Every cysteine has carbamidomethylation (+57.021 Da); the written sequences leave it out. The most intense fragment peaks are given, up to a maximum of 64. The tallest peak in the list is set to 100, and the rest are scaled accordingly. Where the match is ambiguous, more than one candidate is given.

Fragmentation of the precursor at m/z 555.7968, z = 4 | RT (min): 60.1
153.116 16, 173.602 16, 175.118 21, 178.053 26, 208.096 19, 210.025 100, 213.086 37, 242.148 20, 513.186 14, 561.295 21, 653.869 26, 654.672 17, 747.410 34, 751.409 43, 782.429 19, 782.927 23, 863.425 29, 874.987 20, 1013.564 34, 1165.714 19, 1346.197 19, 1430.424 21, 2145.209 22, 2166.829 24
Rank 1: LQETGQAWHRPINKEAVSR, good, 90%
Calculated monoisotopic mass: 2219.1559 Da | Precursor error: +1.0 ppm | Matched intensity: 26% | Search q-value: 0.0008 | Precursor neutral mass: 2219.158 Da | Residues the ladder does not order: L1-Q2, E3-Q6, A7-W8, H9-R10, P11-K14, E15-S18
Marked peaks:
1013.56 → y9
653.87 → y11 2+
782.93 → y13 2+ isotope
561.30 → y5
175.12 → y1
242.15 → b2
782.43 → y13 2+

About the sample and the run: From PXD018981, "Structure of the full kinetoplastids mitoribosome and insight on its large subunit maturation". The study covers Leishmania tarentolae and Trypanosoma cruzi cruzi. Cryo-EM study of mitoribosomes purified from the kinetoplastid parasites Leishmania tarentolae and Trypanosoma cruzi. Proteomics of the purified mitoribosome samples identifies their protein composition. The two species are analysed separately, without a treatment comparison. Cleaved with trypsin. Note that the instrument was Q Exactive.